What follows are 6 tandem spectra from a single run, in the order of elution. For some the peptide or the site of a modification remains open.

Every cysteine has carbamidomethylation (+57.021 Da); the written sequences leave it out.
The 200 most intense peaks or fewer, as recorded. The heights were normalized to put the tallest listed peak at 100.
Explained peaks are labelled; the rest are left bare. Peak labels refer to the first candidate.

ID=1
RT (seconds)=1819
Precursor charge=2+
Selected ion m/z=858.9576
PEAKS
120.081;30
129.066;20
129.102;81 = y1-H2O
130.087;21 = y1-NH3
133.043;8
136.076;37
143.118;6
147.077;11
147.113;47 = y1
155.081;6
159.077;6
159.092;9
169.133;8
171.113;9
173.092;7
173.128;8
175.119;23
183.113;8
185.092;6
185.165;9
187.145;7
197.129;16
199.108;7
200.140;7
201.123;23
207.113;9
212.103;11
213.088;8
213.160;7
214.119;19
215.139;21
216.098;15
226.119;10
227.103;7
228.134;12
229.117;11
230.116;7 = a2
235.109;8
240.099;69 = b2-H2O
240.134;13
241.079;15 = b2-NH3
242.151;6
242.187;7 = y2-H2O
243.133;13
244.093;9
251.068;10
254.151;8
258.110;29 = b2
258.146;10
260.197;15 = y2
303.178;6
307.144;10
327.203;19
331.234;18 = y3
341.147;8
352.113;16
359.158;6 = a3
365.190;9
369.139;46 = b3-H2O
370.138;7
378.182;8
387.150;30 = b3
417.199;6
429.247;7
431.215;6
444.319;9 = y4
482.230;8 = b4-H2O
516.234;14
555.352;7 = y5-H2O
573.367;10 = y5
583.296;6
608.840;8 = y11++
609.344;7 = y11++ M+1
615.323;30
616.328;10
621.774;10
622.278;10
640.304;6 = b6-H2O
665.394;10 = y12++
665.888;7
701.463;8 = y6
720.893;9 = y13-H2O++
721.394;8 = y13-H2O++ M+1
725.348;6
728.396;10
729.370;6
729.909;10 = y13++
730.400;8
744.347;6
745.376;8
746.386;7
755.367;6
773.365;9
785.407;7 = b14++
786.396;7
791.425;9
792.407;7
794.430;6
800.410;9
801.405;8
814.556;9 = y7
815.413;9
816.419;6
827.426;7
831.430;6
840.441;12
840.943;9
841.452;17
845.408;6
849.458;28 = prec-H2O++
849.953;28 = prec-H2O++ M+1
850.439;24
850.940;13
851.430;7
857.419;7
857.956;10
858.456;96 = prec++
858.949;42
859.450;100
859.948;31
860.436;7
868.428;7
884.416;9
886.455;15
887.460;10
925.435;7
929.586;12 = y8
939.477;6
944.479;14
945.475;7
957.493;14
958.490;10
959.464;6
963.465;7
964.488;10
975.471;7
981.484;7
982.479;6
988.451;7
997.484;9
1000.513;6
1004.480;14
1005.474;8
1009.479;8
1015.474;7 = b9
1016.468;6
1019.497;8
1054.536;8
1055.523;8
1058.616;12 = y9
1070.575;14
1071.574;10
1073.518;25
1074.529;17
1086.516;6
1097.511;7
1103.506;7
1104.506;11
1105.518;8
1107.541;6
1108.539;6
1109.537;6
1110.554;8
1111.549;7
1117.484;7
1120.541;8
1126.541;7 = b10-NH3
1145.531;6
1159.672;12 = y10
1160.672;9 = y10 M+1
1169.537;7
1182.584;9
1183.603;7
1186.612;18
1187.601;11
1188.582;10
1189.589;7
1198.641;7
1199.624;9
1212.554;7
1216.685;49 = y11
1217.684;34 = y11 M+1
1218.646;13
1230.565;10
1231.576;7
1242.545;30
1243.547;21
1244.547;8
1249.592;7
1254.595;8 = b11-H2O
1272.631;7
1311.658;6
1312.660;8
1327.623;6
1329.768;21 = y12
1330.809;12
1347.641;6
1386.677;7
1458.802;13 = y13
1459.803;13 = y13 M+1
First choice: EQELGTEDLKEIAIK isolated at M+1, probability 99%
Precursor neutral mass: 1715.901 Da (M+1 peak)

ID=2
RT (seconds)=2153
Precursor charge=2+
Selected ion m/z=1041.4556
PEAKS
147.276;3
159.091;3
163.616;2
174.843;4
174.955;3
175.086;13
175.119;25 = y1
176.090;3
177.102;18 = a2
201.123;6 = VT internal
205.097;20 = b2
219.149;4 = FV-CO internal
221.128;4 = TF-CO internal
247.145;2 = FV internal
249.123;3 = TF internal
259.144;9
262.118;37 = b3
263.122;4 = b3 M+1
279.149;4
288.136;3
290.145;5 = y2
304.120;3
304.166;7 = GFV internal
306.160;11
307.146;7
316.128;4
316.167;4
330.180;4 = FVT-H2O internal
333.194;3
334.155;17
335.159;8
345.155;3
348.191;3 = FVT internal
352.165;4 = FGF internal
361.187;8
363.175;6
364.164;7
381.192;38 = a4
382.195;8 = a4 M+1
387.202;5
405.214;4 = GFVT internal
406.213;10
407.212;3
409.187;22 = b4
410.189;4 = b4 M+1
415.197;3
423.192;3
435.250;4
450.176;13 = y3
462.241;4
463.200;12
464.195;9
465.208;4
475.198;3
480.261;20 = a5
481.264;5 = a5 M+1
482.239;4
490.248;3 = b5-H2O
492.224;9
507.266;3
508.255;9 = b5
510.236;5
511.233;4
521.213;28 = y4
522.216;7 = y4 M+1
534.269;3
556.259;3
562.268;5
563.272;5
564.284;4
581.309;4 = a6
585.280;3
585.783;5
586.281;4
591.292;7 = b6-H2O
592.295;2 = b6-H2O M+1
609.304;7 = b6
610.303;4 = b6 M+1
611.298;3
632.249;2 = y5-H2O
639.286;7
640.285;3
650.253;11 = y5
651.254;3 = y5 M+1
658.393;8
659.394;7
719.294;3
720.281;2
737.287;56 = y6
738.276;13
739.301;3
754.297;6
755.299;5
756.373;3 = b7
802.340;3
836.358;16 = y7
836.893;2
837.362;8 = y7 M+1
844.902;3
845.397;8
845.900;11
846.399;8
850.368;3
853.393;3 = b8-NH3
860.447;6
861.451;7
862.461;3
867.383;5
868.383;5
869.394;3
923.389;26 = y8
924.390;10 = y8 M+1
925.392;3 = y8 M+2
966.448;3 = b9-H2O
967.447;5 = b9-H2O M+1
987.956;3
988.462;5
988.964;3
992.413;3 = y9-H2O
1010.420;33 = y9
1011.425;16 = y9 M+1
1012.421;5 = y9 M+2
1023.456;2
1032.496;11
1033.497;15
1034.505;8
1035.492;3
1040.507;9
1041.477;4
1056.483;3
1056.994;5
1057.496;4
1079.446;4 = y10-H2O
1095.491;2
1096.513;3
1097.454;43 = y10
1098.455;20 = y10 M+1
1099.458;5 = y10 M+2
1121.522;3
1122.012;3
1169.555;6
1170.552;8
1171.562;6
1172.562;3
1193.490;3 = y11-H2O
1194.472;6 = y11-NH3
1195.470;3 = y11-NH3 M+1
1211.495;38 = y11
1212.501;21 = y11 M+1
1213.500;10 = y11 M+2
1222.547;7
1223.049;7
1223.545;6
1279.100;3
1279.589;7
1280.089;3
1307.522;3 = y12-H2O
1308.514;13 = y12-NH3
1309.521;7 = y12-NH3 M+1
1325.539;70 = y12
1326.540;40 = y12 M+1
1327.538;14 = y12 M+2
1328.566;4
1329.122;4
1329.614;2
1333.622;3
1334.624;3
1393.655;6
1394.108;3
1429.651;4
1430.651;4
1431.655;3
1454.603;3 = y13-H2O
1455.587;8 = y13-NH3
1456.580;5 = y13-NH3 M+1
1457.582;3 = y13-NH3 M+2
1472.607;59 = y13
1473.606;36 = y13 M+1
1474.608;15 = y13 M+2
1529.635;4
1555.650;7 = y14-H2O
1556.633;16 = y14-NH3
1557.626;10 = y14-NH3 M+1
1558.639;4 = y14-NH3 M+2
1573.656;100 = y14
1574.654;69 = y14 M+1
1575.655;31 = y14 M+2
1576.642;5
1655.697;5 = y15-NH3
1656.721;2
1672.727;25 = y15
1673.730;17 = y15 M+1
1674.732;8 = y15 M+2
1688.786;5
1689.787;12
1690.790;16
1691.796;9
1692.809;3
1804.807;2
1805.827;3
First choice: GFGFVTFNNSSSVSEACDR isolated at M+1, probability 99%
Precursor neutral mass: 2080.897 Da (M+1 peak)

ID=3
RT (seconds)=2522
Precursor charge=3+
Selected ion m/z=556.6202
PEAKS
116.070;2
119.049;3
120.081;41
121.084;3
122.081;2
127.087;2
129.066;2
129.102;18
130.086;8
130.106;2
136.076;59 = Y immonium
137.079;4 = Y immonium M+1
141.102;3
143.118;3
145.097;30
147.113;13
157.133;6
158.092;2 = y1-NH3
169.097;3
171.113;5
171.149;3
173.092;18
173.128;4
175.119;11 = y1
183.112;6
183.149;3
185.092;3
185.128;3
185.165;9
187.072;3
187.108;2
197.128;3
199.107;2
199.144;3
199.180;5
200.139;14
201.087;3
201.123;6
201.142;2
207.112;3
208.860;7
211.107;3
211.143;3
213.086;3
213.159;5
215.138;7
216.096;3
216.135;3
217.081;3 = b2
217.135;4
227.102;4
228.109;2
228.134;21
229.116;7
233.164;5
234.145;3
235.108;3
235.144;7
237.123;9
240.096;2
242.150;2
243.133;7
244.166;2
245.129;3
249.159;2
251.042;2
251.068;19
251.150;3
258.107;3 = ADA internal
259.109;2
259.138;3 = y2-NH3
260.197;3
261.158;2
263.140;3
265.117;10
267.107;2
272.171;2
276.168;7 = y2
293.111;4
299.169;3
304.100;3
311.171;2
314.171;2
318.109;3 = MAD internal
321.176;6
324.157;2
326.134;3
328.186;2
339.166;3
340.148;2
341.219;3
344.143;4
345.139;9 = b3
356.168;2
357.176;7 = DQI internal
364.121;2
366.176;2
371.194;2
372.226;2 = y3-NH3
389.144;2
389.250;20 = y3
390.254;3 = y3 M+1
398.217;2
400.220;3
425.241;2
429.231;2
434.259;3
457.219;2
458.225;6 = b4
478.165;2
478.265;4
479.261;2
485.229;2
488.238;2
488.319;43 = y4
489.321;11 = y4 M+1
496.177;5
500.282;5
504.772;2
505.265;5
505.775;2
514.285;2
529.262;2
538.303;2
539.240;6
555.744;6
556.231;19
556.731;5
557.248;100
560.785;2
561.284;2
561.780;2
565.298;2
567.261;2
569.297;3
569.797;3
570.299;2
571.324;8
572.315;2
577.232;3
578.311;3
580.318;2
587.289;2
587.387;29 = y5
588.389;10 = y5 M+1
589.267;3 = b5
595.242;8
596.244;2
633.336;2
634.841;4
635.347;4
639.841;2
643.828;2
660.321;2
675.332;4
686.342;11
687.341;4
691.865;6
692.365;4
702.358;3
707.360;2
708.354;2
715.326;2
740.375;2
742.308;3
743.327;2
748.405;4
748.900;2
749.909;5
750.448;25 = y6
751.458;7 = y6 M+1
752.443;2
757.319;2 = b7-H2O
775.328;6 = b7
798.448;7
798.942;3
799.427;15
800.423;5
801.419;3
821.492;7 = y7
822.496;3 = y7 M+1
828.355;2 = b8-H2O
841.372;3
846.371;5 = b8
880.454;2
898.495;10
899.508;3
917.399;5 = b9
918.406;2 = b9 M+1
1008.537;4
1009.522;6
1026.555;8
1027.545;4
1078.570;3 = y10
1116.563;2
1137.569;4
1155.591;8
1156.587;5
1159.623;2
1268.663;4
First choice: TDQIMADAAYVVLTR isolated at M+1, probability 99%
Precursor neutral mass: 1666.839 Da (M+1 peak)

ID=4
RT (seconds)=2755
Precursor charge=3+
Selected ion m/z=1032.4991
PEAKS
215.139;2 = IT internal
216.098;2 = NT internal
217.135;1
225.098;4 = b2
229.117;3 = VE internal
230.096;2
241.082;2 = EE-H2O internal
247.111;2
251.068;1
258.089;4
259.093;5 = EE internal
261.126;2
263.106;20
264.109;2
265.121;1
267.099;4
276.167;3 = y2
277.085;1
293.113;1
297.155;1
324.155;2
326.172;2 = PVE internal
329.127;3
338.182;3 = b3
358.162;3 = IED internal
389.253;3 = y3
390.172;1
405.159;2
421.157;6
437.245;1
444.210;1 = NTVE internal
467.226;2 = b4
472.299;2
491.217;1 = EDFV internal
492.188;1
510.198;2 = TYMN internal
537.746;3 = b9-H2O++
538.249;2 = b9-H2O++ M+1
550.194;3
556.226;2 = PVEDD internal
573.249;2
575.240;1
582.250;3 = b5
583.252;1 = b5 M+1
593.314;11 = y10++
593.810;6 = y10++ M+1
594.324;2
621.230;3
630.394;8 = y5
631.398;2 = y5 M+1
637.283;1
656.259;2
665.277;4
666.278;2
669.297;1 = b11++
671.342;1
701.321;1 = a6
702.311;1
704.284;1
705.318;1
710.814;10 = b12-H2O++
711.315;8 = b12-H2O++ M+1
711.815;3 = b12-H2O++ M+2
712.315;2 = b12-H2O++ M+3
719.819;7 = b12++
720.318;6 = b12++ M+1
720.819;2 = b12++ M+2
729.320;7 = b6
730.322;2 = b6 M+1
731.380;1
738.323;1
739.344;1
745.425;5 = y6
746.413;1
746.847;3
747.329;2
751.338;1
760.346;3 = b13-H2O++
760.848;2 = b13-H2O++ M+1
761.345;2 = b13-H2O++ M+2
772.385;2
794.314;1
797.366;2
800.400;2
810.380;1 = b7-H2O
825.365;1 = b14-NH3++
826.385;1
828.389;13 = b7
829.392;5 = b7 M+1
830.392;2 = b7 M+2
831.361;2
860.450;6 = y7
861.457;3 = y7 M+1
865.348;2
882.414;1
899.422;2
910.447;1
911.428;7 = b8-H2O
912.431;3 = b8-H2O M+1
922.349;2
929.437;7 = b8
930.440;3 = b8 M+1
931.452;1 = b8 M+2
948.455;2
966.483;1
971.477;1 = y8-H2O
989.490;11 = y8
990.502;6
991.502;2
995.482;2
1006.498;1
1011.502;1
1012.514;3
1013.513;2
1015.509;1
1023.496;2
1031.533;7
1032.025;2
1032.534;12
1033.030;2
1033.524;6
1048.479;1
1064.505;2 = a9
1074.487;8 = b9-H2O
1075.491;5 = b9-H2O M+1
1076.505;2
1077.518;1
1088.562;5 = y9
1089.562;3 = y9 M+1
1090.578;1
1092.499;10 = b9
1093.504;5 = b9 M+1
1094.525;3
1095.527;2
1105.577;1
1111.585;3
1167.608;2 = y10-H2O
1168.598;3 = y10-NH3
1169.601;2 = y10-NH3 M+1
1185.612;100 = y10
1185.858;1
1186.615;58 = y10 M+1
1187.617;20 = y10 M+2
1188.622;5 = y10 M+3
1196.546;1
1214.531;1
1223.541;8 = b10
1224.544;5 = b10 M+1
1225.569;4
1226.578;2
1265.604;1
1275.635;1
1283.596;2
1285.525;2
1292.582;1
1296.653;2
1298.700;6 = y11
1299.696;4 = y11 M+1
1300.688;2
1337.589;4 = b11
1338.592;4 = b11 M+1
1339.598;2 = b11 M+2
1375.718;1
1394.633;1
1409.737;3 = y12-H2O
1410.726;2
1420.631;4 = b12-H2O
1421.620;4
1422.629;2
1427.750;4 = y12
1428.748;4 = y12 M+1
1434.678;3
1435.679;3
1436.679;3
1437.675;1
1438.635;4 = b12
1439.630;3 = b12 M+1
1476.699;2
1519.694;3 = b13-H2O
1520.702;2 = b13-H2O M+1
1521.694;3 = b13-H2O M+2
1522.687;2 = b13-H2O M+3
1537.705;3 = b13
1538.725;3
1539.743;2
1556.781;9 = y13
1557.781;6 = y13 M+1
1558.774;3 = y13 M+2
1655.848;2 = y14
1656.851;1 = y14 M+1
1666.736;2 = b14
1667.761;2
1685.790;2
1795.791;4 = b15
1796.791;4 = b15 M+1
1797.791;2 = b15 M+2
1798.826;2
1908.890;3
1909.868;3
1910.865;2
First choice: SHIEDFVTYMNTVEEIPVEDDQIITR isolated at M+2, probability 99%
Precursor neutral mass: 3094.475 Da (M+2 peak)

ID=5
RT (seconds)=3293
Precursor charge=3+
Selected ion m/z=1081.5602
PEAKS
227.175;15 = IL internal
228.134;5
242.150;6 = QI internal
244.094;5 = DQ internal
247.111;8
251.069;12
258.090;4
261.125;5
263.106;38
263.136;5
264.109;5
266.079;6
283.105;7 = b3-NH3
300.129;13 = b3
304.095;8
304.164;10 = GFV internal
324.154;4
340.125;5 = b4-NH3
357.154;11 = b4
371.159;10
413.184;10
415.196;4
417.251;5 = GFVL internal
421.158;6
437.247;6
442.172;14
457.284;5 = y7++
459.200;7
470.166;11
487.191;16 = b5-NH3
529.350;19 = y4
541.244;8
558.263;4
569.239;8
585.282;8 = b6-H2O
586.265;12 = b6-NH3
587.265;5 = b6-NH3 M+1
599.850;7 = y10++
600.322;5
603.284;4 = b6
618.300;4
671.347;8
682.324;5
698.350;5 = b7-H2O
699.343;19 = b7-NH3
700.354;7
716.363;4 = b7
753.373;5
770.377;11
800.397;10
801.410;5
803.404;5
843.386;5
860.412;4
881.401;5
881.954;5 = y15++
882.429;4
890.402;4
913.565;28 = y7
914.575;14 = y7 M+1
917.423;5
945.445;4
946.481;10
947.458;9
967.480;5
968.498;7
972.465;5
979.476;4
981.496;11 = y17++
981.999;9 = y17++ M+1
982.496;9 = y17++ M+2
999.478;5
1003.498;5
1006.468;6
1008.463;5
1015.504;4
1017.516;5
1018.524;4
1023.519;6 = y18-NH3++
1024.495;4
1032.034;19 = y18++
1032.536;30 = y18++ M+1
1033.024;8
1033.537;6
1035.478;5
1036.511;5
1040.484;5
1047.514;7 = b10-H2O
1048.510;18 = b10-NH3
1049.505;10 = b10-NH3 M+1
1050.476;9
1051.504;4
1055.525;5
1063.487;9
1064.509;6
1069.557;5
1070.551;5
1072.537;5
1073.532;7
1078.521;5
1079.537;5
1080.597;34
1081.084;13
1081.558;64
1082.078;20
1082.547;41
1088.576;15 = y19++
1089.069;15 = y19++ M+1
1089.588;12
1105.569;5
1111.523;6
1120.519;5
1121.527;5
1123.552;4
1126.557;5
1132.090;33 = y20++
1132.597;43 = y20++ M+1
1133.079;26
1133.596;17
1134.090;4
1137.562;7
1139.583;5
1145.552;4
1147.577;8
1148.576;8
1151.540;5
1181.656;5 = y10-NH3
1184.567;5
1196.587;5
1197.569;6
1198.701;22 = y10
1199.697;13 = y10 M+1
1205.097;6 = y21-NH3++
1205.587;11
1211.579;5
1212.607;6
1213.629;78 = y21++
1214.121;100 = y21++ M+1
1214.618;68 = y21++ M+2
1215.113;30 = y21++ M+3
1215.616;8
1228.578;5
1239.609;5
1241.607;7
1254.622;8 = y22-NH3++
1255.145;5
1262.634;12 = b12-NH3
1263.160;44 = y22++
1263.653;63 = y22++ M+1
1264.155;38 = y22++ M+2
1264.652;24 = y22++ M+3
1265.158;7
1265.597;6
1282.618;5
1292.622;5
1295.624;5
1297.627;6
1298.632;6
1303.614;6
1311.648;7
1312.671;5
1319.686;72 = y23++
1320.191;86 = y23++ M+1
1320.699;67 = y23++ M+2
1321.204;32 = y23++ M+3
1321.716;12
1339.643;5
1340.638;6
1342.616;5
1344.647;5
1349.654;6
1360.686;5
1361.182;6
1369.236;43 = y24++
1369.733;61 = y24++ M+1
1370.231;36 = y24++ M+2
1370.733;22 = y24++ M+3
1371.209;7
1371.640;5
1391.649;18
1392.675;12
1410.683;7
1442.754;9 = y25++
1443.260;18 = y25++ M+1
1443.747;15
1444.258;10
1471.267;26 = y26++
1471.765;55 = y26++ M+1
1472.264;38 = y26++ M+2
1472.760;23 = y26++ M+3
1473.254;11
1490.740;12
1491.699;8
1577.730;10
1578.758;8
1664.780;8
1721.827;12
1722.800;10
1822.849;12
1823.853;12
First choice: NGQGFVLVYSITAQSTFNDLGDLRDQILR isolated at M+2, probability 90%
Precursor neutral mass: 3241.659 Da (M+2 peak)

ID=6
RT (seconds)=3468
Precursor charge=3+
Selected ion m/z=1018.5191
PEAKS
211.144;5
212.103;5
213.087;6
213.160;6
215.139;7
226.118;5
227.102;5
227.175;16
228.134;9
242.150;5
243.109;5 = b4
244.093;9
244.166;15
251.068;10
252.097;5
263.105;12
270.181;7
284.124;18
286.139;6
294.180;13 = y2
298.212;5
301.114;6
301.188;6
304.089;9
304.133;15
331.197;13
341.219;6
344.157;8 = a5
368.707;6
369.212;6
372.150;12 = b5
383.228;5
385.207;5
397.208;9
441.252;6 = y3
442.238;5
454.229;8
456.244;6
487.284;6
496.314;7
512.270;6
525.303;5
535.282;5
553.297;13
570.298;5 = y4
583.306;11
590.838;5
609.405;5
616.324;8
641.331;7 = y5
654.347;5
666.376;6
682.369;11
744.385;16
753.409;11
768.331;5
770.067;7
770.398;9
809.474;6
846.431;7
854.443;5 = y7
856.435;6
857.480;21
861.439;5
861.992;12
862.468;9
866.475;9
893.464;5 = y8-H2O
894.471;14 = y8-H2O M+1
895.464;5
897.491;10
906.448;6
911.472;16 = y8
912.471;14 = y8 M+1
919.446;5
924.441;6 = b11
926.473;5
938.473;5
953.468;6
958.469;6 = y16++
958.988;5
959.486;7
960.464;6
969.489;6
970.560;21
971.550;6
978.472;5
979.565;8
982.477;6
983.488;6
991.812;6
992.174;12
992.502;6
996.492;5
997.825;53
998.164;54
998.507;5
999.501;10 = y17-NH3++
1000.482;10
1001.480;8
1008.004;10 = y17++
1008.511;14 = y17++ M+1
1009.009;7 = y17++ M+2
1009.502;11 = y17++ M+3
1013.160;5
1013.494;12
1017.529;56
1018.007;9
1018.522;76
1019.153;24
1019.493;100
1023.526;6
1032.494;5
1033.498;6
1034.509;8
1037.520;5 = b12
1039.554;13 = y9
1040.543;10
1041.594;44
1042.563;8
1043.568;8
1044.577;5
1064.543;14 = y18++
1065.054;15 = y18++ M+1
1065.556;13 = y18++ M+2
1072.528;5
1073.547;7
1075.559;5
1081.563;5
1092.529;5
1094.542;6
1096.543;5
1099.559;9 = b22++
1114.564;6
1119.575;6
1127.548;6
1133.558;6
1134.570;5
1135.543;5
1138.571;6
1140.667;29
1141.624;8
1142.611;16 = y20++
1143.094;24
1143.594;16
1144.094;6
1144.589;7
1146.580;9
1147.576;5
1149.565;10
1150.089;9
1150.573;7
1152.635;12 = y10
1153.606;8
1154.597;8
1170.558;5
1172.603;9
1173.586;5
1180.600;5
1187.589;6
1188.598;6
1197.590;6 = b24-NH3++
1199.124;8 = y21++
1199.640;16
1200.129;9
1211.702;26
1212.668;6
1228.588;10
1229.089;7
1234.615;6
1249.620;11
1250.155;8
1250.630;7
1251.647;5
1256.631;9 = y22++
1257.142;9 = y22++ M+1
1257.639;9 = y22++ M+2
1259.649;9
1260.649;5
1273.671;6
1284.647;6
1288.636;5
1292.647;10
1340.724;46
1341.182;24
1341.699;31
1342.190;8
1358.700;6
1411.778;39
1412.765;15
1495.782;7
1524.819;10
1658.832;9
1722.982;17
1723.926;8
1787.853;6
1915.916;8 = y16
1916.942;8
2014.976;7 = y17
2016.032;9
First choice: AGGGEPADLGVIVEEYDQVLKGNVAEFFK isolated at M+2, probability 65%; alternatively AGGGEPADLGVIVEEYDQ[Deamidated]VLKGNVAEFFK isolated at M+1, probability 25%
Either deamidation, or the instrument picked a heavier isotope.
Precursor neutral mass: 3052.535 Da (M+2 peak)

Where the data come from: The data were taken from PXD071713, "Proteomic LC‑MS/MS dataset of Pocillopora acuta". Taxon: Pocillopora acuta. Recorded for this sample: material: whole larvae (pool of 10); time: planula larva. The digest was prepared with trypsin. Instrument = Q Exactive HF; fragmentation = HCD.